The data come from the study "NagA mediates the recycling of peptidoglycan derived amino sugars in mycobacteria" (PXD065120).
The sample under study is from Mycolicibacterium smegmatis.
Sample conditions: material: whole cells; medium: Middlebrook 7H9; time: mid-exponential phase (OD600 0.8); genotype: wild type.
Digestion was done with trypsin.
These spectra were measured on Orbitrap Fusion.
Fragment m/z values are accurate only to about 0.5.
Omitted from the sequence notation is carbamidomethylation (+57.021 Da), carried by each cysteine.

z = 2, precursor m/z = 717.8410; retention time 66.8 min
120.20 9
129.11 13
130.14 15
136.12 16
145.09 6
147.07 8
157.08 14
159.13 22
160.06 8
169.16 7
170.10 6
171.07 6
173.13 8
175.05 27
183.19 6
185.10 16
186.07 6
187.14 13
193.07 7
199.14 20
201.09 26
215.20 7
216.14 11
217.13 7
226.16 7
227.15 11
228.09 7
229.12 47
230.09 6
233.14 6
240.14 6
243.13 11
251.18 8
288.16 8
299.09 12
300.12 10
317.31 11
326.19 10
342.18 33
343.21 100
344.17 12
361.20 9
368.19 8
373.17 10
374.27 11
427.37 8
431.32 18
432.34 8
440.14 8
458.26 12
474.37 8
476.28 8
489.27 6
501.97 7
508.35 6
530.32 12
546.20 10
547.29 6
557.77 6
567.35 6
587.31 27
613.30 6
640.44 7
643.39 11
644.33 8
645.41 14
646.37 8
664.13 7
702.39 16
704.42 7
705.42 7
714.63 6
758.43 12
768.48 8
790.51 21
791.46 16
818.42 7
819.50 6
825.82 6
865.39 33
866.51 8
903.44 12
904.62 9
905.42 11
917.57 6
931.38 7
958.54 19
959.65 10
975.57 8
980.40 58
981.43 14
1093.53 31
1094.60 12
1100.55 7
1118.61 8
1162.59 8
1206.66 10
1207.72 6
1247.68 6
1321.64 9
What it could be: {"IDIIDYDEDPAR": "99%"}
Mods: none; Chemical formula: C62H95N15O24; Mass error: +0.0 ppm; Backbone bonds with an ion: 10 of 11; From protein: Transcription termination/antitermination protein NusA (nusA, I7G703); Measured neutral mass: 1433.667 Da; Order taken from the database: P10-A11
Peak assignments: 136.12 is imm(Y); 157.08 is y1-H2O; 175.05 is y1; 201.09 is a2; 229.12 is b2; 326.19 is y3-NH3; 342.18 is b3; 343.21 is y3; 427.37 is a4; 440.14 is y4-H2O; 458.26 is y4; 587.31 is y5; 702.39 is y6; 865.39 is y7; 866.51 is y7 13C; 980.40 is y8; 981.43 is y8 13C; 1093.53 is y9; 1094.60 is y9 13C; 1206.66 is y10; 1207.72 is y10 13C; 1321.64 is y11